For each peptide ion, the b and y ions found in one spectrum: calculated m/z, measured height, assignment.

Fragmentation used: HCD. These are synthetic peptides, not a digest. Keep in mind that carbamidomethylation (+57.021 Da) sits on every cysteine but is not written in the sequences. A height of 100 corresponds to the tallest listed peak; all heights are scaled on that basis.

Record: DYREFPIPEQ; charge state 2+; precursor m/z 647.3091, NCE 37
mz = 147.076, abundance = 72, label = y1
mz = 279.098, abundance = 5, label = b2
mz = 356.158, abundance = 6, label = b5++
mz = 373.172, abundance = 100, label = y3
mz = 404.685, abundance = 9, label = b6++
mz = 435.199, abundance = 26, label = b3
mz = 564.241, abundance = 30, label = b4
mz = 711.310, abundance = 44, label = b5
mz = 808.362, abundance = 36, label = b6
mz = 921.446, abundance = 58, label = b7
mz = 1147.542, abundance = 10, label = b9

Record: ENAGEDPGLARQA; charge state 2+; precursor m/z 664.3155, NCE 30
mz = 218.114, abundance = 2, label = y2
mz = 244.093, abundance = 17, label = b2
mz = 315.130, abundance = 6, label = b3
mz = 356.709, abundance = 11, label = y7++
mz = 372.151, abundance = 2, label = b4
mz = 374.215, abundance = 8, label = y3
mz = 414.222, abundance = 2, label = y8++
mz = 445.252, abundance = 16, label = y4
mz = 501.194, abundance = 2, label = b5
mz = 542.773, abundance = 2, label = y11++
mz = 558.336, abundance = 3, label = y5
mz = 615.357, abundance = 6, label = y6
mz = 616.221, abundance = 3, label = b6
mz = 712.410, abundance = 100, label = y7
mz = 827.437, abundance = 20, label = y8
mz = 956.480, abundance = 5, label = y9
mz = 1013.501, abundance = 18, label = y10
mz = 1084.538, abundance = 9, label = y11

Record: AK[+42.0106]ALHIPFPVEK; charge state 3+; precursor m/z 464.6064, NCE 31
mz = 147.113, abundance = 8, label = y1
mz = 236.642, abundance = 3, label = y4++
mz = 242.150, abundance = 19, label = b2
mz = 276.155, abundance = 18, label = y2
mz = 282.169, abundance = 42, label = b5++
mz = 313.187, abundance = 25, label = b3
mz = 338.711, abundance = 5, label = b6++
mz = 358.703, abundance = 23, label = y6++
mz = 375.224, abundance = 5, label = y3
mz = 387.237, abundance = 3, label = b7++
mz = 426.271, abundance = 16, label = b4
mz = 460.771, abundance = 2, label = b8++
mz = 472.277, abundance = 100, label = y4
mz = 483.774, abundance = 6, label = y8++
mz = 540.316, abundance = 1, label = y9++
mz = 563.330, abundance = 80, label = b5
mz = 575.835, abundance = 7, label = y10++
mz = 619.345, abundance = 16, label = y5
mz = 660.887, abundance = 9, label = y11++
mz = 676.414, abundance = 16, label = b6
mz = 716.398, abundance = 94, label = y6
mz = 829.482, abundance = 10, label = y7
mz = 920.535, abundance = 8, label = b8
mz = 966.541, abundance = 2, label = y8

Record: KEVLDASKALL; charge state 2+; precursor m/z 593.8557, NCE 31
mz = 132.102, abundance = 14, label = y1
mz = 245.186, abundance = 61, label = y2
mz = 258.145, abundance = 39, label = b2
mz = 357.213, abundance = 57, label = b3
mz = 436.248, abundance = 10, label = b8++
mz = 444.318, abundance = 22, label = y4
mz = 470.297, abundance = 47, label = b4
mz = 471.766, abundance = 100, label = b9++
mz = 528.308, abundance = 98, label = b10++
mz = 531.350, abundance = 22, label = y5
mz = 585.324, abundance = 71, label = b5
mz = 602.387, abundance = 31, label = y6
mz = 656.361, abundance = 45, label = b6
mz = 717.414, abundance = 55, label = y7
mz = 743.393, abundance = 69, label = b7
mz = 830.498, abundance = 57, label = y8
mz = 871.488, abundance = 59, label = b8
mz = 929.567, abundance = 59, label = y9
mz = 942.525, abundance = 80, label = b9
mz = 1055.609, abundance = 6, label = b10
mz = 1058.609, abundance = 37, label = y10

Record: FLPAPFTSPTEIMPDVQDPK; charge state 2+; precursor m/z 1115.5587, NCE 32
mz = 147.113, abundance = 6, label = y1
mz = 244.166, abundance = 100, label = y2
mz = 261.160, abundance = 31, label = b2
mz = 358.213, abundance = 18, label = b3
mz = 359.193, abundance = 5, label = y3
mz = 429.250, abundance = 9, label = b4
mz = 487.251, abundance = 9, label = y4
mz = 526.302, abundance = 2, label = b5
mz = 586.320, abundance = 19, label = y5
mz = 685.337, abundance = 6, label = y12++
mz = 701.346, abundance = 3, label = y6
mz = 728.853, abundance = 2, label = y13++
mz = 774.419, abundance = 2, label = b7
mz = 798.399, abundance = 66, label = y7
mz = 861.451, abundance = 5, label = b8
mz = 901.438, abundance = 54, label = y16++
mz = 929.440, abundance = 36, label = y8
mz = 936.956, abundance = 5, label = y17++
mz = 985.482, abundance = 30, label = y18++
mz = 1042.024, abundance = 2, label = y19++
mz = 1042.524, abundance = 22, label = y9
mz = 1171.566, abundance = 6, label = y10
mz = 1272.614, abundance = 5, label = y11
mz = 1369.667, abundance = 45, label = y12
mz = 1456.699, abundance = 16, label = y13
mz = 1557.746, abundance = 7, label = y14
mz = 1801.868, abundance = 3, label = y16

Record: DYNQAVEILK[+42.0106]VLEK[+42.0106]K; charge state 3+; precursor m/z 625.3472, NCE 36
mz = 147.113, abundance = 17, label = y1
mz = 279.098, abundance = 18, label = b2
mz = 317.218, abundance = 100, label = y2
mz = 393.140, abundance = 13, label = b3
mz = 414.763, abundance = 6, label = y6++
mz = 446.261, abundance = 45, label = y3
mz = 521.199, abundance = 12, label = b4
mz = 559.345, abundance = 79, label = y4
mz = 592.236, abundance = 30, label = b5
mz = 658.413, abundance = 96, label = y5
mz = 691.305, abundance = 14, label = b6
mz = 820.347, abundance = 20, label = b7
mz = 828.519, abundance = 64, label = y6
mz = 933.431, abundance = 12, label = b8
mz = 941.603, abundance = 32, label = y7
mz = 1054.687, abundance = 10, label = y8
mz = 1183.730, abundance = 12, label = y9
mz = 1282.798, abundance = 4, label = y10

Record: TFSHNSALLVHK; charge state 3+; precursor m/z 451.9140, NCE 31
mz = 147.113, abundance = 22, label = y1
mz = 237.111, abundance = 3, label = b4++
mz = 248.666, abundance = 8, label = y4++
mz = 249.123, abundance = 16, label = b2
mz = 284.172, abundance = 100, label = y2
mz = 294.132, abundance = 3, label = b5++
mz = 305.208, abundance = 8, label = y5++
mz = 337.648, abundance = 12, label = b6++
mz = 373.167, abundance = 3, label = b7++
mz = 383.240, abundance = 47, label = y3
mz = 384.242, abundance = 8, label = y7++
mz = 473.214, abundance = 5, label = b4
mz = 496.324, abundance = 59, label = y4
mz = 509.793, abundance = 33, label = y9++
mz = 535.785, abundance = 5, label = b10++
mz = 553.309, abundance = 72, label = y10++
mz = 587.257, abundance = 8, label = b5
mz = 609.408, abundance = 50, label = y5
mz = 626.844, abundance = 24, label = y11++
mz = 674.289, abundance = 13, label = b6
mz = 680.445, abundance = 14, label = y6
mz = 745.326, abundance = 26, label = b7
mz = 767.477, abundance = 16, label = y7
mz = 858.410, abundance = 12, label = b8
mz = 881.520, abundance = 42, label = y8
mz = 971.495, abundance = 5, label = b9

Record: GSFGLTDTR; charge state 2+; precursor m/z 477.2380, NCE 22
mz = 145.061, abundance = 8, label = b2
mz = 175.119, abundance = 2, label = y1
mz = 276.167, abundance = 30, label = y2
mz = 292.129, abundance = 5, label = b3
mz = 303.166, abundance = 2, label = y5++
mz = 349.151, abundance = 16, label = b4
mz = 391.194, abundance = 15, label = y3
mz = 405.211, abundance = 92, label = y7++
mz = 448.727, abundance = 4, label = y8++
mz = 462.235, abundance = 13, label = b5
mz = 492.241, abundance = 76, label = y4
mz = 563.282, abundance = 2, label = b6
mz = 605.325, abundance = 33, label = y5
mz = 662.347, abundance = 100, label = y6
mz = 678.309, abundance = 2, label = b7
mz = 809.415, abundance = 16, label = y7

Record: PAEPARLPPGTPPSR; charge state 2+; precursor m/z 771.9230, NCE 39
mz = 169.097, abundance = 60, label = b2
mz = 175.119, abundance = 64, label = y1
mz = 262.151, abundance = 4, label = y2
mz = 298.140, abundance = 36, label = b3
mz = 359.204, abundance = 4, label = y3
mz = 395.193, abundance = 4, label = b4
mz = 404.719, abundance = 13, label = y8++
mz = 416.737, abundance = 4, label = b8++
mz = 456.257, abundance = 42, label = y4
mz = 493.775, abundance = 4, label = b10++
mz = 539.312, abundance = 4, label = y10++
mz = 544.298, abundance = 4, label = b11++
mz = 592.825, abundance = 4, label = b12++
mz = 622.331, abundance = 38, label = b6
mz = 623.357, abundance = 100, label = y12++
mz = 687.878, abundance = 4, label = y13++
mz = 711.378, abundance = 20, label = y7
mz = 723.397, abundance = 4, label = y14++
mz = 735.415, abundance = 11, label = b7
mz = 808.431, abundance = 100, label = y8
mz = 921.515, abundance = 31, label = y9
mz = 986.542, abundance = 7, label = b10
mz = 1087.589, abundance = 18, label = b11
mz = 1184.642, abundance = 7, label = b12

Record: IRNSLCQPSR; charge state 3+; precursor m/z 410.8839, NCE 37
mz = 175.119, abundance = 42, label = y1
mz = 180.106, abundance = 8, label = y3++
mz = 236.137, abundance = 6, label = b4++
mz = 262.151, abundance = 17, label = y2
mz = 270.192, abundance = 8, label = b2
mz = 359.204, abundance = 100, label = y3
mz = 384.235, abundance = 14, label = b3
mz = 471.267, abundance = 68, label = b4
mz = 487.262, abundance = 16, label = y4
mz = 559.280, abundance = 2, label = y9++
mz = 584.352, abundance = 37, label = b5
mz = 647.293, abundance = 29, label = y5
mz = 744.382, abundance = 6, label = b6
mz = 872.441, abundance = 1, label = b7

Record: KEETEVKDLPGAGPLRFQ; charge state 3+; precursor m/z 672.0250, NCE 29
mz = 147.076, abundance = 6, label = y1
mz = 258.145, abundance = 5, label = b2
mz = 294.145, abundance = 3, label = y2
mz = 330.695, abundance = 8, label = y5++
mz = 359.206, abundance = 3, label = y6++
mz = 387.187, abundance = 4, label = b3
mz = 450.246, abundance = 3, label = y3
mz = 471.761, abundance = 100, label = y9++
mz = 480.238, abundance = 24, label = b8++
mz = 488.235, abundance = 2, label = b4
mz = 528.303, abundance = 7, label = y10++
mz = 536.780, abundance = 20, label = b9++
mz = 563.330, abundance = 2, label = y4
mz = 585.306, abundance = 6, label = b10++
mz = 585.817, abundance = 3, label = y11++
mz = 613.817, abundance = 2, label = b11++
mz = 617.278, abundance = 6, label = b5
mz = 649.335, abundance = 5, label = b12++
mz = 649.864, abundance = 6, label = y12++
mz = 660.383, abundance = 20, label = y5
mz = 677.846, abundance = 4, label = b13++
mz = 716.346, abundance = 13, label = b6
mz = 717.404, abundance = 30, label = y6
mz = 763.920, abundance = 2, label = y14++
mz = 788.441, abundance = 12, label = y7
mz = 814.444, abundance = 4, label = y15++
mz = 844.441, abundance = 4, label = b7
mz = 845.463, abundance = 27, label = y8
mz = 878.965, abundance = 9, label = y16++
mz = 934.499, abundance = 3, label = b17++
mz = 942.516, abundance = 50, label = y9
mz = 959.468, abundance = 6, label = b8
mz = 1055.600, abundance = 4, label = y10
mz = 1072.552, abundance = 14, label = b9
mz = 1170.627, abundance = 3, label = y11